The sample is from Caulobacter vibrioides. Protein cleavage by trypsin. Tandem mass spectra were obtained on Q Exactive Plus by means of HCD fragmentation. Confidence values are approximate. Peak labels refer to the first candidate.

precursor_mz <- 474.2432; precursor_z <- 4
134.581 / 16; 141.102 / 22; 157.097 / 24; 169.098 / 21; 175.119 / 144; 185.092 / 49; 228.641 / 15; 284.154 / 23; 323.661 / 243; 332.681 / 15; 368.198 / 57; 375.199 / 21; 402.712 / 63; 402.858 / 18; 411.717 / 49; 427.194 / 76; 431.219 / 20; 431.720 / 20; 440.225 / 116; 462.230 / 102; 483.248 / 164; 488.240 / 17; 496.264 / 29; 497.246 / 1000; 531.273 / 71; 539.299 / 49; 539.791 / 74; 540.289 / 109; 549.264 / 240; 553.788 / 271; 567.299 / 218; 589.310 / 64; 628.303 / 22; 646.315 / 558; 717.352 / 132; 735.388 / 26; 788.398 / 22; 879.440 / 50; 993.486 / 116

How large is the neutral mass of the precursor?
The calculation (m/z − 1.00728) × 4 returns 1892.944 Da.

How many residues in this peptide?
Its length is 19 residues.

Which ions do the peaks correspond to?
y(1) 175.119 | y(3) 375.199 | y(4) 462.230 | y(5) 549.264 | y(6) 646.315 | y(6)++ 323.661 | y(7) 717.352 | b(4) 496.264 | b(5) 567.299 | b(5)++ 284.154 | b(6)++ 332.681 | b(7) 735.388 | b(7)++ 368.198 | b(8)++ 411.717 | b(9) 879.440 | b(9)++ 440.225 | b(10) 993.486 | b(10)++ 497.246 | b(11)++ 553.788 | b(12)++ 589.310 | y(6)-H2O 628.303 | b(8)-H2O++ 402.712 | b(9)-H2O++ 431.219 | b(10)-H2O++ 488.240 | int. AP-CO 141.102 | int. PS-CO 157.097 | int. AP 169.098 | int. PS 185.092 | int. PASGN 427.194 | b(9)-H2O++ 13C 431.720

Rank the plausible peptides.
TRTHAPASGNLAAPSSAER
Probability correct: 99%

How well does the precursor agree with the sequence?
Calculated m/z 474.2436 implies an error of -0.8 ppm.

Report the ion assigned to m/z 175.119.
The ion y(1) accounts for m/z 175.119: the last residue (R), charge 1+.